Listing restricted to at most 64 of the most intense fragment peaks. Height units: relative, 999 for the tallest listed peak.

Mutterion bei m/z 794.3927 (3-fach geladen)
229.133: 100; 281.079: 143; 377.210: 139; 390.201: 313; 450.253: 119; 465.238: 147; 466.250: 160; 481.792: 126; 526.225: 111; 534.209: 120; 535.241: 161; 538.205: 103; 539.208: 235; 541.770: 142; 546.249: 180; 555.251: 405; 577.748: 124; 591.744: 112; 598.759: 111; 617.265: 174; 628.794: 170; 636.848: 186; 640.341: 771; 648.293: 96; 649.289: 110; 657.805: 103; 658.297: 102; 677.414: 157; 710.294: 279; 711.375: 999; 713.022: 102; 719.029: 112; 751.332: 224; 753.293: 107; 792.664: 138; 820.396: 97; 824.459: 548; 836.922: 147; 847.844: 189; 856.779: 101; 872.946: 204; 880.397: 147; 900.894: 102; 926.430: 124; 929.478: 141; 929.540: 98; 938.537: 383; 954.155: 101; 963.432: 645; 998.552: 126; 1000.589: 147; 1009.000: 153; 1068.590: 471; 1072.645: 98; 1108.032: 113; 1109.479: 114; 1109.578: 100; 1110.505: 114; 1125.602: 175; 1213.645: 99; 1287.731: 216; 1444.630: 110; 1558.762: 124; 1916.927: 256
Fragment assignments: 390.201: y3; 640.341: y5; 711.375: y6; 824.459: y7; 1068.590: y9; 1125.602: y10; 636.848: y11++; 872.946: y15++; 1916.927: y17; 465.238: b4; 880.397: b8; 555.251: b10++; 628.794: b11++; 1444.630: b13; 963.432: b9-H2O; 546.249: b10-H2O++; 648.293: b12-H2O++
Best candidate: LN[Deamidated]HVGDWGTQFGMLIAHLQDK (0.80) or none of these (0.20)
Observed mass: 2380.156 Da

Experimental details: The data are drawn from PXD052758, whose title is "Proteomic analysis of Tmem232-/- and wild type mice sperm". Organism of origin: Mus musculus. Recorded for this sample: material: sperm from caudal epididymis; time: 8 weeks old; multiplexed genotypes: Tmem232 knockout and wild type. The protein sample was treated with trypsin for digestion. Run on timsTOF Pro. Where isotope peaks gave a fragment's charge, it was converted to its singly charged m/z.